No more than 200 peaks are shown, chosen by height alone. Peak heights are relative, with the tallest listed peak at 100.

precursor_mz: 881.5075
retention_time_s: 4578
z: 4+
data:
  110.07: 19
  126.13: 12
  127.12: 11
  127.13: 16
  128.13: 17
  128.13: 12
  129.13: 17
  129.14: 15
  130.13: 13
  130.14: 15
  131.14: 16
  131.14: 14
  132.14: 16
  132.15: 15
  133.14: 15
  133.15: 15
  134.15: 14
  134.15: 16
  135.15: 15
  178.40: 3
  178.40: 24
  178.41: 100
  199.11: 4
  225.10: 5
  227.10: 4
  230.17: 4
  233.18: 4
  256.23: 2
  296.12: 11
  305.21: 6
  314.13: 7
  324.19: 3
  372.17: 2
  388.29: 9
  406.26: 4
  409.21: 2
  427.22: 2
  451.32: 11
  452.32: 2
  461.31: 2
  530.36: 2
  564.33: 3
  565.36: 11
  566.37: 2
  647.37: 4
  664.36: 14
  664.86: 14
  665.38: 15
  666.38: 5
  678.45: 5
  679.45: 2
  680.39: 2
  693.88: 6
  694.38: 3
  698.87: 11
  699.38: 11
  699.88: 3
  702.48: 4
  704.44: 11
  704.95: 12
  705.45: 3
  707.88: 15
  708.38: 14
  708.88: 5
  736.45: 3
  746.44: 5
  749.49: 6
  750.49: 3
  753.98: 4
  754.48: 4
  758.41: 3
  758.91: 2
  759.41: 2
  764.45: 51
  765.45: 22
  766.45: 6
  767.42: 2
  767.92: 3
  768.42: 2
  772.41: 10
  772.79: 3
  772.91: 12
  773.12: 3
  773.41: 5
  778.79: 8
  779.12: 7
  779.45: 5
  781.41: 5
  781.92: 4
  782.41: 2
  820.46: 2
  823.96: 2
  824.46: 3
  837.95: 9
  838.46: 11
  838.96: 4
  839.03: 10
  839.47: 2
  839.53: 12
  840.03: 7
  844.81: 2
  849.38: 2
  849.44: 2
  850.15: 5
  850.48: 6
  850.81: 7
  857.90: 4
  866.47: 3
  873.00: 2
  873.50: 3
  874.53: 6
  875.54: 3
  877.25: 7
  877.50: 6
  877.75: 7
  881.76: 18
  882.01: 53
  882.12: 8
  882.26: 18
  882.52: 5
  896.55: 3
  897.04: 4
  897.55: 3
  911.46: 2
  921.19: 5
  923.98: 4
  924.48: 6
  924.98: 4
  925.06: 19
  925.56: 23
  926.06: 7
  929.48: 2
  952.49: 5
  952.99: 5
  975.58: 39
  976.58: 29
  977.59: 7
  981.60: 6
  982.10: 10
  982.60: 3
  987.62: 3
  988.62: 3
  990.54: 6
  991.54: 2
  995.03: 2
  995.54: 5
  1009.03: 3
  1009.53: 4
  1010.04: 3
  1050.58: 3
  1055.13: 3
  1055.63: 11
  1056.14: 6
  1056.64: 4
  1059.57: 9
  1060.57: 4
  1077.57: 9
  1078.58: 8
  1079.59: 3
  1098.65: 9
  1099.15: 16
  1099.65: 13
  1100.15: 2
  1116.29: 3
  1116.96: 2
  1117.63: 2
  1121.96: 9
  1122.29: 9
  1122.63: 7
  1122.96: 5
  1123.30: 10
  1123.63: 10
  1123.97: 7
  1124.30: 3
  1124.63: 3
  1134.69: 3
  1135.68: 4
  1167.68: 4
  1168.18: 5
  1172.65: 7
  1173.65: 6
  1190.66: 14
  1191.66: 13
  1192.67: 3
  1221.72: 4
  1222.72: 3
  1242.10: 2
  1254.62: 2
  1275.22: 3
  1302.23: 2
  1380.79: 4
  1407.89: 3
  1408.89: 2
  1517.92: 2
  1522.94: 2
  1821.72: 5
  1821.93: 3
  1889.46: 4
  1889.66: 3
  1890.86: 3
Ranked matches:
1. (+304.21)-TGTTVPESIHSFIGDGLVK(+304.21)PEALNK(+304.21) - confident
Molecular formula: C140[13C]21H263N33[15N]6O47; Monoisotopic mass: 3521.9915 Da; Precursor error: +2.7 ppm; Backbone bonds with an ion: 21 of 24; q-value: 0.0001; Protein's organism: Homo sapiens; Neutral mass: 3522.001 Da; Stretches of unproven order: G2-T3, P6-E7, P20-E21
Fragment matches:
m/z 110.07: imm H
m/z 126.13: tag reporter
m/z 127.12: tag reporter
m/z 127.13: tag reporter
m/z 128.13: tag reporter
m/z 128.13: tag reporter
m/z 129.13: tag reporter
m/z 129.14: tag reporter
m/z 130.13: tag reporter
m/z 130.14: tag reporter
m/z 131.14: tag reporter
m/z 131.14: tag reporter
m/z 132.14: tag reporter
m/z 132.15: tag reporter
m/z 133.14: tag reporter
m/z 133.15: tag reporter
m/z 134.15: tag reporter
m/z 134.15: tag reporter
m/z 135.15: tag reporter
m/z 199.11: internal PE-CO
m/z 225.10: internal HS
m/z 227.10: internal PE
m/z 296.12: internal PES-H2O
m/z 305.21: cleaved tag
m/z 314.13: internal PES
m/z 372.17: internal HSF
m/z 406.26: b1
m/z 427.22: internal TVPE
m/z 451.32: y1
m/z 452.32: y1 13C
m/z 530.36: internal K(+304.21)P
m/z 564.33: b3
m/z 565.36: y2
m/z 566.37: y2 13C
m/z 647.37: b4-H2O
m/z 664.36: b10²⁺
m/z 664.86: b10²⁺ 13C
m/z 665.38: b4
m/z 666.38: b4 13C
m/z 678.45: y3
m/z 679.45: y3 13C
m/z 698.87: b11-H2O²⁺
m/z 699.38: b11-H2O²⁺ 13C
m/z 699.88: b11-H2O²⁺ 13C2
m/z 702.48: internal GLVK(+304.21)
m/z 704.44: y7²⁺
m/z 704.95: y7²⁺ 13C
m/z 705.45: y7²⁺ 13C2
m/z 707.88: b11²⁺
m/z 708.38: b11²⁺ 13C
m/z 708.88: b11²⁺ 13C2
m/z 736.45: a5
m/z 746.44: b5-H2O
m/z 749.49: y4
m/z 750.49: y4 13C
m/z 753.98: y8²⁺
m/z 754.48: y8²⁺ 13C
m/z 764.45: b5
m/z 765.45: b5 13C
m/z 766.45: b5 13C2
m/z 772.41: b12-H2O²⁺
m/z 772.91: b12-H2O²⁺ 13C
m/z 773.41: b12-H2O²⁺ 13C2
m/z 781.41: b12²⁺
m/z 781.92: b12²⁺ 13C
m/z 782.41: b12²⁺ 13C2
m/z 837.95: b13²⁺
m/z 838.46: b13²⁺ 13C
m/z 838.96: b13²⁺ 13C2
m/z 839.03: y10²⁺
m/z 839.53: y10²⁺ 13C
m/z 840.03: y10²⁺ 13C2
m/z 850.15: b19³⁺
m/z 850.48: b19³⁺ 13C
m/z 850.81: b19³⁺ 13C2
m/z 866.47: b14²⁺
m/z 877.25: precursor-NH3⁴⁺
m/z 877.50: precursor-NH3⁴⁺ 13C
m/z 877.75: precursor-NH3⁴⁺ 13C2
m/z 896.55: y11²⁺
m/z 897.04: y11²⁺ 13C
m/z 897.55: y11²⁺ 13C2
m/z 923.98: b15²⁺
m/z 924.48: b15²⁺ 13C
m/z 924.98: b15²⁺ 13C2
m/z 925.06: y12²⁺
m/z 925.56: y12²⁺ 13C
m/z 926.06: y12²⁺ 13C2
m/z 952.49: b16²⁺
m/z 952.99: b16²⁺ 13C
m/z 975.58: y6
m/z 976.58: y6 13C
m/z 977.59: y6 13C2
m/z 981.60: y13²⁺
m/z 982.10: y13²⁺ 13C
m/z 982.60: y13²⁺ 13C2
m/z 990.54: b7
m/z 991.54: b7 13C
m/z 1009.03: b17²⁺
m/z 1009.53: b17²⁺ 13C
m/z 1010.04: b17²⁺ 13C2
m/z 1055.13: y14²⁺
m/z 1059.57: b8-H2O
m/z 1060.57: b8-H2O 13C
m/z 1077.57: b8
m/z 1078.58: b8 13C
m/z 1079.59: b8 13C2
m/z 1098.65: y15²⁺
m/z 1099.15: y15²⁺ 13C
m/z 1099.65: y15²⁺ 13C2
m/z 1100.15: y15²⁺ 13C3
m/z 1172.65: b9-H2O
m/z 1173.65: b9-H2O 13C
m/z 1190.66: b9
m/z 1191.66: b9 13C
m/z 1192.67: b9 13C2
m/z 1407.89: y7
m/z 1408.89: y7 13C

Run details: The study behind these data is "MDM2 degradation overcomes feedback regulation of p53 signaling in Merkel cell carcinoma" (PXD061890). The origin of the sample is Homo sapiens. The protein sample was treated with trypsin for digestion. Measured on Orbitrap Fusion Lumos (HCD).